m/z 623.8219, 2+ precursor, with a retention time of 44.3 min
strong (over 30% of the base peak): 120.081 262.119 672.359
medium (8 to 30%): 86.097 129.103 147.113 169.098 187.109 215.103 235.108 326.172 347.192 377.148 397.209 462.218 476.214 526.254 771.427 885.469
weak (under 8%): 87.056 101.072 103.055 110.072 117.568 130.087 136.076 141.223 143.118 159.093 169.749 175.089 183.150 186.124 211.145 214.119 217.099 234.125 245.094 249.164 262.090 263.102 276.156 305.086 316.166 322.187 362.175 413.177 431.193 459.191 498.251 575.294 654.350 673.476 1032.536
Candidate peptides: {"VDFNVPLDAEK": "99%"}
Theoretical neutral mass: 1245.6241 Da
Precursor mass error: +4.1 ppm
Matched intensity: 84%
Protein match: Phosphoglycerate kinase (SMACR_03048, A0A8S8ZW14)
Location: 23-33
Measured neutral mass: 1245.629 Da
Order taken from the database: V1-D2, P6-L7
Fragment annotation:
672.36: y6
120.08: immonium F
262.12: FN internal
326.17: PLD internal
215.10: b2
771.43: y7
462.22: y4
526.25: PLDAE internal
187.11: a2
377.15: DFN internal
86.10: immonium L/I
397.21: PLDA internal
347.19: y3
885.47: y8
476.21: b4
147.11: y1
129.10: y1-H2O
235.11: DF-CO internal
186.12: NV-CO internal
183.15: PL-CO internal
1032.54: y9
211.15: PL internal
276.16: y2
130.09: y1-NH3
234.13: FN-CO internal
214.12: NV internal
459.19: b4-NH3
263.10: DF internal
362.18: b3
654.35: y6-H2O
87.06: immonium N

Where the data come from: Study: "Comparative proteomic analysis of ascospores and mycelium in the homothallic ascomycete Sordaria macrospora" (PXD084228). The sample was prepared from Sordaria macrospora. Sample details: genotype: wild type; medium: SWG medium. The protease here was trypsin. Note that the data were acquired on Q Exactive HF with HCD fragmentation.